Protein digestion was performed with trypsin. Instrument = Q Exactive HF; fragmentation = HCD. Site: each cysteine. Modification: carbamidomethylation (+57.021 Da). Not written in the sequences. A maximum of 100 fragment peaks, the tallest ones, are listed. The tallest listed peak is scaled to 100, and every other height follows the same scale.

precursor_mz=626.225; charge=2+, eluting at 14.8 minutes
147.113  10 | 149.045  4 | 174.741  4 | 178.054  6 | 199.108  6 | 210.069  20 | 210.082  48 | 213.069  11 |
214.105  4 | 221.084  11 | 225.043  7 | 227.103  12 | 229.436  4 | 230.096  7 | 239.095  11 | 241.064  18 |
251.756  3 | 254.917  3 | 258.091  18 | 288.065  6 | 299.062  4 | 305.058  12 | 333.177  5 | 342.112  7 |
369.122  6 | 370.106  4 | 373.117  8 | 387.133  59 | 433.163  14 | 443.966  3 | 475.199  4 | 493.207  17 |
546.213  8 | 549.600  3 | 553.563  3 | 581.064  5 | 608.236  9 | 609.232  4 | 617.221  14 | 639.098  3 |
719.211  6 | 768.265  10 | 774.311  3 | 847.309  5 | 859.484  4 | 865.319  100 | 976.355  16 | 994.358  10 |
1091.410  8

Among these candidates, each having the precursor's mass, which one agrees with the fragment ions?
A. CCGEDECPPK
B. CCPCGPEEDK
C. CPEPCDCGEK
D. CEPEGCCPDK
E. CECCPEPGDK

C: CPEPCDCGEK. Ion types: b and y; matched: 3 for A, 3 for B, 12 for C, 6 for D and 3 for E.

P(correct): 0.99
Labelled peaks:
147.113 → y1
199.108 → int. PE-CO
227.103 → int. PE
230.096 → a2
258.091 → b2
333.177 → y3
369.122 → b3-H2O
373.117 → int. PCD
387.133 → b3
433.163 → y7 2+
475.199 → y4-H2O
493.207 → y4
546.213 → y9 2+
608.236 → y5
617.221 → p-H2O 2+
719.211 → int. PCDCGE
768.265 → y6
847.309 → y7-H2O
865.319 → y7
976.355 → y8-H2O
994.358 → y8
1091.410 → y9